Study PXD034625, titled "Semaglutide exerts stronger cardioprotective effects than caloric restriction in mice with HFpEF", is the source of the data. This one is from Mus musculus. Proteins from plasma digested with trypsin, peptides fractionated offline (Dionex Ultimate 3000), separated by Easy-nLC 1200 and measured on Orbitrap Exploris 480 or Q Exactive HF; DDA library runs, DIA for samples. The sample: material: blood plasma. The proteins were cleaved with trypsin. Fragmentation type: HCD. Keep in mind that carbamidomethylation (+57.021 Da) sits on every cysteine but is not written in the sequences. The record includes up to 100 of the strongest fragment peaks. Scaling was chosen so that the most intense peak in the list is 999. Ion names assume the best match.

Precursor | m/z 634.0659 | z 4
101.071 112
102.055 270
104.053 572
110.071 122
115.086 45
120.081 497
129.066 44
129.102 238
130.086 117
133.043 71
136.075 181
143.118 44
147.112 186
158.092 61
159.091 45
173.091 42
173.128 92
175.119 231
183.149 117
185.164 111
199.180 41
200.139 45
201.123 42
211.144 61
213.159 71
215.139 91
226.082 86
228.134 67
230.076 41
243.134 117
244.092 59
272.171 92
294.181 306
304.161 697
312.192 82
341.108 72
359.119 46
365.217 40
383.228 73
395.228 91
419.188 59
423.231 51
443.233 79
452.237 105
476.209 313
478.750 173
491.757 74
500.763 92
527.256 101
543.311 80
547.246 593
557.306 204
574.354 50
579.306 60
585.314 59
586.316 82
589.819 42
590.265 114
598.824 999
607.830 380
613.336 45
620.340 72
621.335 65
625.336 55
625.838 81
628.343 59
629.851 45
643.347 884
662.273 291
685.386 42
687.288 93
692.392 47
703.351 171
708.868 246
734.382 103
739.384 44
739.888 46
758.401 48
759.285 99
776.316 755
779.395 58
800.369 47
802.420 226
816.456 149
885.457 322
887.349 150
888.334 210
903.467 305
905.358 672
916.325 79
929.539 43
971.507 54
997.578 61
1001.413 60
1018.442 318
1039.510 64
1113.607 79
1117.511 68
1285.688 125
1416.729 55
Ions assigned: 101.071 internal-AG-CO | 102.055 imm E | 104.053 imm M | 110.071 imm H | 129.066 internal-AG | 158.092 y1-NH3 | 173.091 internal-TA | 173.128 a2 | 175.119 y1 | 183.149 internal-PL-CO | 185.164 internal-IV-CO | 201.123 b2 | 211.144 internal-PL | 213.159 internal-IV | 215.139 internal-LT | 226.082 internal-EN-H2O | 230.076 internal-ND | 243.134 internal-IE | 244.092 internal-EN | 294.181 internal-TPL-H2O | 304.161 y2 | 312.192 internal-TPL | 341.108 internal-END-H2O | 359.119 internal-END | 383.228 internal-PLTA | 419.188 y3 | 443.233 b8-H2O++ | 452.237 b8++ | 476.209 y4 | 491.757 b9-H2O++ | 500.763 b9++ | 547.246 y5 | 557.306 b10++ | 590.265 b5 | 598.824 b11-H2O++ | 607.830 b11++ | 613.336 internal-PLTAMV | 643.347 b12++ | 662.273 y6 | 703.351 b6 | 708.868 b13++ | 758.401 b14++ | 759.285 y7-NH3 | 776.316 y7 | 802.420 b7 | 885.457 b8-H2O | 887.349 y8-H2O | 888.334 y8-NH3 | 903.467 b8 | 905.358 y8 | 1001.413 y9-NH3 | 1018.442 y9 | 1113.607 b10 | 1117.511 y10 | 1285.688 b12 | 1416.729 b13
Best match: SLDHHIVTPLTAMVIENDAGDER
Match probability: 0.99
Matched intensity: 76%
Backbone bonds with an ion: 19 of 22
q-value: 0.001
Protein: Inter-alpha-trypsin inhibitor heavy chain H2 (Itih2, Q61703)
Location: 616-638
Neutral mass: 2532.234 Da
Order not fixed by the main ion series: S1-L2, D3-H5